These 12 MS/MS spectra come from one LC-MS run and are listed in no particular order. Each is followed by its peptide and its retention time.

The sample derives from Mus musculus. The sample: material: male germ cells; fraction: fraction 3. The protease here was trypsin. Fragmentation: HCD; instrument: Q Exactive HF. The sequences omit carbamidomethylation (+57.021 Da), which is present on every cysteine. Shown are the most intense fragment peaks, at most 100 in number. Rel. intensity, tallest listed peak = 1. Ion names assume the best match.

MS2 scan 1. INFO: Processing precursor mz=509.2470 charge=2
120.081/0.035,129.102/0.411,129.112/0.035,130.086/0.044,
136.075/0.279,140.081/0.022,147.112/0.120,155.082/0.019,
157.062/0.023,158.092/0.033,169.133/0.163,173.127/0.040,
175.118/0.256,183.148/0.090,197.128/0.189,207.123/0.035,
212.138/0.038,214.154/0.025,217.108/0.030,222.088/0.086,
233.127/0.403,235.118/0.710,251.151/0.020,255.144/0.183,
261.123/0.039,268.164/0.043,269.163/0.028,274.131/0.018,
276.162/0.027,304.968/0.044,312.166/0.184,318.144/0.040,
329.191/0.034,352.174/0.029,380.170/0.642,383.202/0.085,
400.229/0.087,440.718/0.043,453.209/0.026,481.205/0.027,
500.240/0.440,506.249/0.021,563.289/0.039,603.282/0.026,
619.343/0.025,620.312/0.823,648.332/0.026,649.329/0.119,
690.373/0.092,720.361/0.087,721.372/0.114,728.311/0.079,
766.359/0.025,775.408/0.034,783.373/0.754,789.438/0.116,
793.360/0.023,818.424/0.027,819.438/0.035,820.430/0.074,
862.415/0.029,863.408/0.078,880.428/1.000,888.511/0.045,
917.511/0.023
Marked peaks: y8 (880.428); y6 (620.312); y7 (783.373); b2 (235.118); b3-H2O (380.170); prec-H2O++ (500.240); internal PY-CO (233.127); Y immonium (136.075); y1 (175.118); y3-NH3 (312.166); y2-NH3 (255.144); y4 (400.229); y4-NH3 (383.202); b7-H2O (728.311); y8-NH3 (863.408); y8++ (440.718); internal PYG (318.144); internal PY (261.123); y5 (563.289); a2 (207.123); R immonium (129.112); y3 (329.191); y1-NH3 (158.092); b2-H2O (217.108); internal PYGY (481.205); y6-NH3 (603.282); internal GP (155.082)
ID: HPYGYAGPR
Estimated confidence: very high, 99%
RT (min): 20.1

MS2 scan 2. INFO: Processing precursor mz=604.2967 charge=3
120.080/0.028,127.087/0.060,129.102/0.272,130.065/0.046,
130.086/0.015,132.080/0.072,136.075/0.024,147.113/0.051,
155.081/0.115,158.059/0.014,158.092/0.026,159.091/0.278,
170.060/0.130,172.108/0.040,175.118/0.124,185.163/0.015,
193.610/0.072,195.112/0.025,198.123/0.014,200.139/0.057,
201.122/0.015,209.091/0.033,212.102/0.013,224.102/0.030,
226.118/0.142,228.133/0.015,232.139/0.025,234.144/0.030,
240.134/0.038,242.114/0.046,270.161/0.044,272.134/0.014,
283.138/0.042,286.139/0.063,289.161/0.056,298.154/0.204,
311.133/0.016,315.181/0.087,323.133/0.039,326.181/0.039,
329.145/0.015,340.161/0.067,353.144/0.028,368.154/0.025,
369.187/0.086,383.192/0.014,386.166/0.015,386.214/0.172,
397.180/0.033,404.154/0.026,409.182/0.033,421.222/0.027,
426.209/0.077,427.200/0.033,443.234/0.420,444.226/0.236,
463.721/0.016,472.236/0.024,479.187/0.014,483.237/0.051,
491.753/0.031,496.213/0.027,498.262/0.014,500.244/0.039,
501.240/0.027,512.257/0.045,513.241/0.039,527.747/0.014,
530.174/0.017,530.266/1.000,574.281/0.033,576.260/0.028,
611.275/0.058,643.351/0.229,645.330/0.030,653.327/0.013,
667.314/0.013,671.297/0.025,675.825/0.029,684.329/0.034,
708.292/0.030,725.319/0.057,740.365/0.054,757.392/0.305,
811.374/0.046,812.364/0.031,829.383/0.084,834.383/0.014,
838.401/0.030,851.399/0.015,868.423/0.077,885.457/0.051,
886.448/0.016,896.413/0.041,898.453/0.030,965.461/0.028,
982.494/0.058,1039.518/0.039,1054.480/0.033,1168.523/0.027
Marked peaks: y6 (530.266); y5 (443.234); y8 (757.392); W immonium (159.091); b3 (444.226); y7 (643.351); b2-NH3 (298.154); y4 (386.214); internal PQ (226.118); y1 (175.118); internal PG (155.081); b2 (315.181); y4-NH3 (369.187); b8 (829.383); y9-NH3 (868.423); b3-H2O (426.209); y4++ (193.610); internal PQN (340.161); internal PG-CO (127.087); y10 (982.494); internal NL-CO (200.139); y3 (289.161); y8-NH3 (740.365); y9 (885.457); y10-NH3++ (483.237); b8-H2O (811.374); internal PGS (242.114); y6-H2O (512.257); internal GPQ (283.138); y11 (1039.518); y6-NH3 (513.241); y15++ (684.329); b3-NH3 (427.200); internal GPQN (397.180); b10 (1054.480); b8-NH3 (812.364); y10++ (491.753); internal PGS-H2O (224.102); b13-H2O++ (675.825); b11-NH3++ (576.260); y10-NH3 (965.461); b11 (1168.523); b2++ (158.092); y2 (232.139); b9++ (463.721); internal NL (228.133); internal PGSS (329.145); internal PGSSG (386.166); internal LS (201.122); internal PQ-CO (198.123); b10++ (527.747); y3-NH3 (272.134); b6-H2O (667.314); internal GPG (212.102)
ID: WKEPGSSGPQNLSGPGGR
Estimated confidence: very high, 98%
RT (min): 32.7

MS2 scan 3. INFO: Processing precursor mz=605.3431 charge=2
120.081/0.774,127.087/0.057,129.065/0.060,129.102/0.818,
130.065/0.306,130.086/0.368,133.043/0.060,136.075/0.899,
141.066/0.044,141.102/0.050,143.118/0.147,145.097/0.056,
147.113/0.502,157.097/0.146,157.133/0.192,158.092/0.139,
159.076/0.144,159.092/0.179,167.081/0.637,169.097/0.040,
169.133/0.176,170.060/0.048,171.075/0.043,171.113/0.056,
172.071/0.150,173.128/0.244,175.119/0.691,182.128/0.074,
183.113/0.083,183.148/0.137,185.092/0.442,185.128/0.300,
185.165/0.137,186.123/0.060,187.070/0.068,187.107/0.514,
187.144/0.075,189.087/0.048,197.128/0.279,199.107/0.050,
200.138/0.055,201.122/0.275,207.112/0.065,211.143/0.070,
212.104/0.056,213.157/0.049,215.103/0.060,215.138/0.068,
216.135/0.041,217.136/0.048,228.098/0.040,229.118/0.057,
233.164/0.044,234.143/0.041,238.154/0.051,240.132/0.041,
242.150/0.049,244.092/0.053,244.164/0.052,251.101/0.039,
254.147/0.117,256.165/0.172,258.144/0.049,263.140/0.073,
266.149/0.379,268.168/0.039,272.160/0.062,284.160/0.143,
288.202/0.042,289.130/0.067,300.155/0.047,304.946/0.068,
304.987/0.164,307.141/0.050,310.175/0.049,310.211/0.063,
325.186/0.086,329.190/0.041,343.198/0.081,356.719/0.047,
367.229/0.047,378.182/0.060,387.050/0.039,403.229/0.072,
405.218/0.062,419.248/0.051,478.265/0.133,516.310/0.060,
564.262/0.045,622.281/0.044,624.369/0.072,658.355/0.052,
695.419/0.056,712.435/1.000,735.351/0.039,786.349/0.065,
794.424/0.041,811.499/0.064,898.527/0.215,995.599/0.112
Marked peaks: y7 (712.435); y1-H2O (129.102); a2 (187.107); y1 (147.113); y1-NH3 (130.086); y2-NH3 (201.122); y9 (898.527); a3 (284.160); y10 (995.599); y4 (403.229); y8 (811.499); internal PVL (310.211); y3-NH3 (272.160); y5 (516.310); b2 (215.103); y7-NH3 (695.419); y2-H2O (200.138); y7++ (356.719)
ID: DVPSVPVLNAAK
Estimated confidence: very high, 99%
RT (min): 55.9

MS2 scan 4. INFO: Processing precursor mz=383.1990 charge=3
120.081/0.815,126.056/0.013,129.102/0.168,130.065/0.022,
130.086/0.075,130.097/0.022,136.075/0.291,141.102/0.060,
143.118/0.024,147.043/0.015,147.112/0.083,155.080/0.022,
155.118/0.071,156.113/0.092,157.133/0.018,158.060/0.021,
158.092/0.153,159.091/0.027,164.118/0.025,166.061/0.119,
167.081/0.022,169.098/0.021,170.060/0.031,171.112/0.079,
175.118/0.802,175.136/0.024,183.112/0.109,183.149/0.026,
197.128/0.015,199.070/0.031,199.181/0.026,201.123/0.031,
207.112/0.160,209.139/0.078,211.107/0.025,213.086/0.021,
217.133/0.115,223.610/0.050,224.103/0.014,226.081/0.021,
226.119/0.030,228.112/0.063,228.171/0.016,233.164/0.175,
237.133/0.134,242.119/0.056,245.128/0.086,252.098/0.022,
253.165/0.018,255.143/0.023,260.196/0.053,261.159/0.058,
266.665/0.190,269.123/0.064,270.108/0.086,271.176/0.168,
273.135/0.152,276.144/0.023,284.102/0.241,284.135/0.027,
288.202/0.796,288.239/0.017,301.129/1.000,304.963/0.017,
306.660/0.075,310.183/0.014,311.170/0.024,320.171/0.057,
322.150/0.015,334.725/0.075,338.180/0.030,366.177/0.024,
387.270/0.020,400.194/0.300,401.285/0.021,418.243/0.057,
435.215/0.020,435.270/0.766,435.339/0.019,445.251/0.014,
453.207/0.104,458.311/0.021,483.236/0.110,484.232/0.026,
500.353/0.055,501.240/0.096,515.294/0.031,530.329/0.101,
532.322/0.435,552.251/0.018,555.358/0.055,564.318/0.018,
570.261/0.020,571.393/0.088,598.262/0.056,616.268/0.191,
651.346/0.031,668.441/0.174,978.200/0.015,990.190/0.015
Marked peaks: b2 (301.129); F immonium (120.081); y1 (175.118); y2 (288.202); y3 (435.270); y4 (532.322); b3 (400.194); Y immonium (136.075); b5 (616.268); y4++ (266.665); internal FI-CO (233.164); y2-NH3 (271.176); y1-NH3 (158.092); a2 (273.135); internal HV (237.133); internal PF-CO (217.133); b4-H2O (483.236); internal VT-H2O (183.112); internal HVTD (453.207); b4 (501.240); internal PF (245.128); internal HV-CO (209.139); internal FI (261.159); y3-NH3 (418.243); internal HVT-H2O (320.171); b5-H2O (598.262); b4-H2O++ (242.119); y4-NH3 (515.294); internal VT (201.123); internal HVT (338.180); internal DP (213.086)
ID: YHVTDPFIR
Estimated confidence: very high, 99%
RT (min): 49.4

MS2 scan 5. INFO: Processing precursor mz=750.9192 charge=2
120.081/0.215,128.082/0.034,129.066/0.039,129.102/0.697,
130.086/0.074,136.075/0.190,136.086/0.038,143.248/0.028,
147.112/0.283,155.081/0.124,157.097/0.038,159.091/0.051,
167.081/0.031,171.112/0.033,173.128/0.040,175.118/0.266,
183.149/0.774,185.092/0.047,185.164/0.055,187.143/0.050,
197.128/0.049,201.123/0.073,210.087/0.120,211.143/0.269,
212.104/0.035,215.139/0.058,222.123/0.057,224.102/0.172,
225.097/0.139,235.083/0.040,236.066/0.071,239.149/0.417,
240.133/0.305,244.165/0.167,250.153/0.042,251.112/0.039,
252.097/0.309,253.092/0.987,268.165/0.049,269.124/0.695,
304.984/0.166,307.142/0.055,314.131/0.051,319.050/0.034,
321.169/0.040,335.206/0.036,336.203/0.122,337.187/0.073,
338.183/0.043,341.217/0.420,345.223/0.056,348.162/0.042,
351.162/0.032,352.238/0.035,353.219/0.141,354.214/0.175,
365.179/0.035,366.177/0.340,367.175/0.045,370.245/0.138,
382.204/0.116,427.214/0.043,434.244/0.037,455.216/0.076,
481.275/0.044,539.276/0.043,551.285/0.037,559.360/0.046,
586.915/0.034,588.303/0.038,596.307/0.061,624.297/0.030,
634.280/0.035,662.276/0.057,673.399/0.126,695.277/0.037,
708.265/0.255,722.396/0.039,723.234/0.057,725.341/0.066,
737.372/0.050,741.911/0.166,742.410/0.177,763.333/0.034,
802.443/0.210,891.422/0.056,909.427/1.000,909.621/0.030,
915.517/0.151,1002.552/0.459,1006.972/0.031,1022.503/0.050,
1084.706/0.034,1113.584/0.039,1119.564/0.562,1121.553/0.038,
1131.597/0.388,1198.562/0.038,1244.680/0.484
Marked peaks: y11 (1244.680); y9 (1002.552); b2-H2O (239.149); y10 (1131.597); b2-NH3 (240.133); y1 (175.118); y7 (802.443); prec-NH3++ (742.410); prec-H2O++ (741.911); y8 (915.517); b3-NH3 (353.219); b3 (370.245); y6 (673.399); y3 (345.223); y5 (559.360); b4-H2O (481.275); y10-H2O (1113.584); b3-H2O (352.238)
ID: QKLESIENLTGLR
Estimated confidence: very high, 99%
Further peaks fit a co-eluting peptide: NGPLPIPSEGSGFTK (2+), giving y1 (147.112); b3 (269.124); b4 (382.204); y7 (725.341); y9 (909.427); y11 (1119.564)
RT (min): 57.7

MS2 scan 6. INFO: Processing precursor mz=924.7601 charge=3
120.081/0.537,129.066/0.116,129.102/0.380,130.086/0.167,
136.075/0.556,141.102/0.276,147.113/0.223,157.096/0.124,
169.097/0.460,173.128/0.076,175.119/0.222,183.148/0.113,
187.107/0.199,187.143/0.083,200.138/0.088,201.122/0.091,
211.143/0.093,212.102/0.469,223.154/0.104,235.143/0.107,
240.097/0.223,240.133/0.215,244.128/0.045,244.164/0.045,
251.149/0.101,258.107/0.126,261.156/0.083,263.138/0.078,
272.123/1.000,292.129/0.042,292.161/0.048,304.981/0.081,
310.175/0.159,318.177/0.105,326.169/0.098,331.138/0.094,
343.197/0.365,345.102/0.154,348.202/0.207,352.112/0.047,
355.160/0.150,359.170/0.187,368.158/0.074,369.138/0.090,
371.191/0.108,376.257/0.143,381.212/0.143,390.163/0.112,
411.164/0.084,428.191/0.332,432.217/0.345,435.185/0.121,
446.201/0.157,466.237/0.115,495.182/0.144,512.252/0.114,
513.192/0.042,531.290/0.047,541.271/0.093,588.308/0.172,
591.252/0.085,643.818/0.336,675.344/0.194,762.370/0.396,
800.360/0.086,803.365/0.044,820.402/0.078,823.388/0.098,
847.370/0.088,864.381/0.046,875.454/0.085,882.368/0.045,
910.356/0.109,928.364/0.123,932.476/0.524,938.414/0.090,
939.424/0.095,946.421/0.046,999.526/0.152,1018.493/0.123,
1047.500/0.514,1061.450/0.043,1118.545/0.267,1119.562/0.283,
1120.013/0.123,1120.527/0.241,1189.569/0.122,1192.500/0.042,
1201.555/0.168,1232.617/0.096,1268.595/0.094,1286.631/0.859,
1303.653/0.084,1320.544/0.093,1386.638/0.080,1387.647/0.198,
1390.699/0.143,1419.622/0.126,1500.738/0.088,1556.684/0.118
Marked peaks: b3 (272.123); Y immonium (136.075); F immonium (120.081); b9-H2O (932.476); a2 (129.102); a4 (343.197); y1 (147.113); internal VQM (359.170); y19++ (1201.555); y1-NH3 (130.086); y2 (310.175); y3 (381.212); y11 (1419.622); b2 (157.096); y18++ (1120.013); internal GDVY (435.185); y12 (1556.684); y4 (512.252); b4 (371.191); internal GFL (318.177); y10 (1320.544); y13++ (847.370); prec++ (1386.638); internal YGF (368.158); a3 (244.128); y6 (803.365); y8 (1061.450); y9 (1192.500)
ID: VGDVYGFLVEHHVQMEEYQMAYK
Estimated confidence: very high, 99%
RT (min): 76.1

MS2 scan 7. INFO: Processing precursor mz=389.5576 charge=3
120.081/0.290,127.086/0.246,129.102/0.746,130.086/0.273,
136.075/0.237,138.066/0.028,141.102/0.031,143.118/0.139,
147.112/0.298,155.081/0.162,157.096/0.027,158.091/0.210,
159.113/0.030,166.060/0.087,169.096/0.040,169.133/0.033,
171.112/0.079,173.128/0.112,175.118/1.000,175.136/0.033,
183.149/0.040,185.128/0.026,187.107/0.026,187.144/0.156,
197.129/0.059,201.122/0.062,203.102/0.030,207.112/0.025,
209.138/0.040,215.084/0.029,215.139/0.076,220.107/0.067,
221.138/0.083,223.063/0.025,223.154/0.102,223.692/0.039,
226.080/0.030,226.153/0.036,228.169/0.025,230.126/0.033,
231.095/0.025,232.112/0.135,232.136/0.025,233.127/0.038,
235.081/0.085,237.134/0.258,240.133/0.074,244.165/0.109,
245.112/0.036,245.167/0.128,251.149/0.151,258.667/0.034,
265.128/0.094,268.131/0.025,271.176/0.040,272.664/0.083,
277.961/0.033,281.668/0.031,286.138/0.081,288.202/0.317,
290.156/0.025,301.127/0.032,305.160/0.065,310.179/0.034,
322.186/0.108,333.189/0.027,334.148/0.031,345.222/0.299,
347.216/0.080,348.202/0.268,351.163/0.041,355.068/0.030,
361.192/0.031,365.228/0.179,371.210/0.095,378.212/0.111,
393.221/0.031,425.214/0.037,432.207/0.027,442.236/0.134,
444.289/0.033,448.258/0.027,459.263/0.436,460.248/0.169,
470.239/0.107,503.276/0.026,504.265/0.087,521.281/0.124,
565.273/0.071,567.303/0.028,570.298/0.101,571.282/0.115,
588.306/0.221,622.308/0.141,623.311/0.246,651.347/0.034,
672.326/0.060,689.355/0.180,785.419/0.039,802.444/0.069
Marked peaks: y1 (175.118); y4 (459.263); y2 (288.202); y3 (345.222); b3-NH3 (348.202); y5 (588.306); y1-NH3 (158.091); y6 (689.355); b3 (365.228); y4-NH3 (442.236); y5-NH3 (571.282); y5-H2O (570.298); b3-H2O (347.216); y7 (802.444); y6-NH3 (672.326); y2-NH3 (271.176); y7-NH3 (785.419); b5-NH3++ (281.668); b2 (228.169)
ID: KVHLTENGLR
Estimated confidence: very high, 99%
RT (min): 21.7

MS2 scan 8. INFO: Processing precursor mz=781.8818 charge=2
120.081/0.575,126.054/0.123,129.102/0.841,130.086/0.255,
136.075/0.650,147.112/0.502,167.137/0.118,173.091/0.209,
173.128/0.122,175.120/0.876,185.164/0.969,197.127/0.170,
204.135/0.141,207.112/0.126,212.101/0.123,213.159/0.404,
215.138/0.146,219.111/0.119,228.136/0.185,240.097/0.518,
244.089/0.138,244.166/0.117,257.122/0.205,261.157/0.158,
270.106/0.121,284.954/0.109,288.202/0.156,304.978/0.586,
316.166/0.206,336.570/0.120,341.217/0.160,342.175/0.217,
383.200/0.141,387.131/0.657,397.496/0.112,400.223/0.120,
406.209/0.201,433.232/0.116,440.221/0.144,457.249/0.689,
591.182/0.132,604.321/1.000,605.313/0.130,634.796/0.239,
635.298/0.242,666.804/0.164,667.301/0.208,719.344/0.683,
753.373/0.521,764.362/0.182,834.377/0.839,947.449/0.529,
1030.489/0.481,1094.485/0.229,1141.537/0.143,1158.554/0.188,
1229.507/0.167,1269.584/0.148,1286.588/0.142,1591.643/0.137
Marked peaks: y5 (604.321); a2 (185.164); y1 (175.120); y7 (834.377); y4 (457.249); y6 (719.344); F immonium (120.081); y8 (947.449); y9-CH4SO (1030.489); b2 (213.159); y9 (1094.485); y11-NH3++ (667.301); internal QQ (257.122); y10-CH4SO (1158.554); internal VQ (228.136); y11-H2O++ (666.804); b3 (341.217); y4-NH3 (440.221); y3-NH3 (383.200); y3 (400.223)
ID: LVQQM[+15.9949]LDDFGPQR
Estimated confidence: very high, 99%
RT (min): 48.9

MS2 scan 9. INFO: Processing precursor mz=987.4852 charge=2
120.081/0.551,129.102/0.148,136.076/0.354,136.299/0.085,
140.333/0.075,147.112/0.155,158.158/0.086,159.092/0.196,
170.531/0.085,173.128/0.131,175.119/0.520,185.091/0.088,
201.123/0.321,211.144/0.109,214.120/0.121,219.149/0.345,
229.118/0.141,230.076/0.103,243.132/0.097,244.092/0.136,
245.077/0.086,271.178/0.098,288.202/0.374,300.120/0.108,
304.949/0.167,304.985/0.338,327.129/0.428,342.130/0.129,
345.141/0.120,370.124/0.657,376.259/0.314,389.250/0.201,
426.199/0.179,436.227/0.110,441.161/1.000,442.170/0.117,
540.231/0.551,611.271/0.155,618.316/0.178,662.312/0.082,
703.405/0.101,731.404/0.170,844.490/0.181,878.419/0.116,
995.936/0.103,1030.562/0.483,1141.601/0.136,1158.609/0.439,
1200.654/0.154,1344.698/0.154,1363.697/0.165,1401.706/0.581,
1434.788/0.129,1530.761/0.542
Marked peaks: y11 (1401.706); y12 (1530.761); y1 (175.119); y8 (1030.562); y9 (1158.609); b4-H2O (327.129); y2 (288.202); internal TV (201.123); y3 (389.250); W immonium (159.092); y7 (844.490); b5-H2O (426.199); y5 (618.316); y6 (731.404); y10 (1344.698); internal VE (229.118); b3 (244.092); y9-NH3 (1141.601); internal TV-CO (173.128); b4 (345.141); internal ND (230.076); y2-NH3 (271.178)
ID: GDATVEGWQWLINDTLR
Estimated confidence: very high, 99%
RT (min): 85.3

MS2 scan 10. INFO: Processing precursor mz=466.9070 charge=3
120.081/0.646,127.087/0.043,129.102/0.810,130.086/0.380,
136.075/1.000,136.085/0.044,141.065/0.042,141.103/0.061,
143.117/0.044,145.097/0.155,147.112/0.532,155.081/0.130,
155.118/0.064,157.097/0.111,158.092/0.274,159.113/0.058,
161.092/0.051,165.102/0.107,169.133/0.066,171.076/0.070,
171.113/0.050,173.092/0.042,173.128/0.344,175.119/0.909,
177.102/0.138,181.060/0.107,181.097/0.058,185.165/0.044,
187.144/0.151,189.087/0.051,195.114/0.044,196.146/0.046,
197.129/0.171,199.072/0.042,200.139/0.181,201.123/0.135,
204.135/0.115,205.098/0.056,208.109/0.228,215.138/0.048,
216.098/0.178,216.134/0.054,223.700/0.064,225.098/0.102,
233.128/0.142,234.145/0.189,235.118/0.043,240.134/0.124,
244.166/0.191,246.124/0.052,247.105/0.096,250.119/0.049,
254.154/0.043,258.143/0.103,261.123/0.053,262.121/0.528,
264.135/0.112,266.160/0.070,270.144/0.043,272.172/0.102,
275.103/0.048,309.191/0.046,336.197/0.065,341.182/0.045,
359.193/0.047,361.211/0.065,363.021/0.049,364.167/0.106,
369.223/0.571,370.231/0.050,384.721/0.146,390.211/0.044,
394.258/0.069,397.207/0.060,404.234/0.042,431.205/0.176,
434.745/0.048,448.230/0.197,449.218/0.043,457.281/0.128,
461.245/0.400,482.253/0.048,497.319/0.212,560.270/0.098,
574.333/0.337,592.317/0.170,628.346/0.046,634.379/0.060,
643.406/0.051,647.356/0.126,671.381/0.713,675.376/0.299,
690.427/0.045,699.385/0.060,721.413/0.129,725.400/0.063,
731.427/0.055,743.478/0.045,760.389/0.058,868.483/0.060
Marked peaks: y1 (175.119); F immonium (120.081); y3 (369.223); y1-NH3 (158.092); y4 (497.319); b2 (216.098); y10++ (592.317); y6 (721.413); y2 (272.172); y6++ (361.211); y5 (634.379); y7 (868.483); y7++ (434.745); b2-NH3 (199.072)
ID: SQSDIFSHKPPR
Estimated confidence: very high, 99%
Further peaks fit a co-eluting peptide: GSLTLASQR (2+), giving b3 (258.143); b4 (359.193); y3 (390.211); y4 (461.245); y5 (574.333); y6 (675.376)
RT (min): 26.2

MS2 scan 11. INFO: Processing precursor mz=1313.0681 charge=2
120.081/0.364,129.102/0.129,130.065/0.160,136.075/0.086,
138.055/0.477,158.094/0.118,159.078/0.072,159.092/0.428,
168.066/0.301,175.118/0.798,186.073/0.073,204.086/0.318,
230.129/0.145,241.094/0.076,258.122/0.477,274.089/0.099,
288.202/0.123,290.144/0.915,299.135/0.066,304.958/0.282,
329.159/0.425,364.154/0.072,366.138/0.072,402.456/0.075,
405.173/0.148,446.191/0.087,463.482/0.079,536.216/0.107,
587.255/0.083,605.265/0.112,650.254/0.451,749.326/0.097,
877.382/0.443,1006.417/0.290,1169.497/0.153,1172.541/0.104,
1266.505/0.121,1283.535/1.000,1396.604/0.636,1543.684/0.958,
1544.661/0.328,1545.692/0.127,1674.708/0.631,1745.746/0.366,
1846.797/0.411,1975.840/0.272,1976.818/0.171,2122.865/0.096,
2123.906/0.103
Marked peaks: y10 (1283.535); y12 (1543.684); y2 (290.144); y1 (175.118); y11 (1396.604); y13 (1674.708); b2 (258.122); y5 (650.254); y7 (877.382); W immonium (159.092); b3 (329.159); y15 (1846.797); y14 (1745.746); F immonium (120.081); y8 (1006.417); y16 (1975.840); y9 (1169.497); y3 (405.173); a2 (230.129); y10-NH3 (1266.505); y1-NH3 (158.094); y4 (536.216); y6 (749.326); Y immonium (136.075)
ID: WAASSFETAMFINYEQVNMDDR
Estimated confidence: very high, 99%
RT (min): 82.3

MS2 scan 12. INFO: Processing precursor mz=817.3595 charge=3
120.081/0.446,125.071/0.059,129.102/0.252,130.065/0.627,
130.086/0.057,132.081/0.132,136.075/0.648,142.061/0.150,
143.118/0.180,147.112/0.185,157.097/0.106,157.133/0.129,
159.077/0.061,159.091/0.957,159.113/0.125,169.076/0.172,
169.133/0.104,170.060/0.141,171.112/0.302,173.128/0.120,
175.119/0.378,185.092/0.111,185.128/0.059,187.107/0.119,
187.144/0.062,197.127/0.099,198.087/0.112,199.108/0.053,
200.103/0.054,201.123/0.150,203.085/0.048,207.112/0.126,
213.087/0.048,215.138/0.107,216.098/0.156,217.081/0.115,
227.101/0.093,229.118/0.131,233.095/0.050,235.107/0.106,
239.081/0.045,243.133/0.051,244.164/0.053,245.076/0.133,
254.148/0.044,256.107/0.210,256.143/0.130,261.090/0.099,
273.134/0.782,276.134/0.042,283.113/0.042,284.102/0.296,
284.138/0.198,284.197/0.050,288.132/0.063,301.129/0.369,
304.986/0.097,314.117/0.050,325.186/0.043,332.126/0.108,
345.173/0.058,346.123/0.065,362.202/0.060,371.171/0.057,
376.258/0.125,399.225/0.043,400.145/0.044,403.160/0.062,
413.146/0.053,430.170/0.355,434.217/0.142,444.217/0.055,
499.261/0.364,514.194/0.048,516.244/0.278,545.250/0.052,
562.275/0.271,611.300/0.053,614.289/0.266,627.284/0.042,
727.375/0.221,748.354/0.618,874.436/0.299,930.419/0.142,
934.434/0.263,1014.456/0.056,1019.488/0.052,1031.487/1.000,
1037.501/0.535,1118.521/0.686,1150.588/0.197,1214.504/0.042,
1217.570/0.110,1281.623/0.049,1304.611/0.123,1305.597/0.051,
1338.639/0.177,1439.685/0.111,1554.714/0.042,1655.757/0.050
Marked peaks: W immonium (159.091); a2 (273.134); Y immonium (136.075); y8 (1037.501); F immonium (120.081); b2 (301.129); y4 (499.261); b3 (430.170); y7 (874.436); b2-NH3 (284.102); y5 (614.289); y1-H2O (129.102); y6 (727.375); y9 (1150.588); y1 (147.112); y11 (1338.639); y12 (1439.685); internal EMA (332.126); y3 (362.202); y3-NH3 (345.173); y1-NH3 (130.086); b3-NH3 (413.146); y8-H2O (1019.488); y14 (1655.757); internal EMA-H2O (314.117); y10 (1281.623); y13 (1554.714); b2-H2O (283.113)
ID: NWEMAYTDTGMIYFIDHNTK
Estimated confidence: very high, 99%
Further peaks fit a co-eluting peptide: VAIDETWDSQSVSPWWQQMR (3+), giving b2 (171.112); y1 (175.119); b3 (284.197); b4 (399.225); y3 (434.217); y4 (562.275); y5 (748.354); b8 (930.419); y6 (934.434); y7 (1031.487); y8 (1118.521); y10 (1304.611)
RT (min): 79.9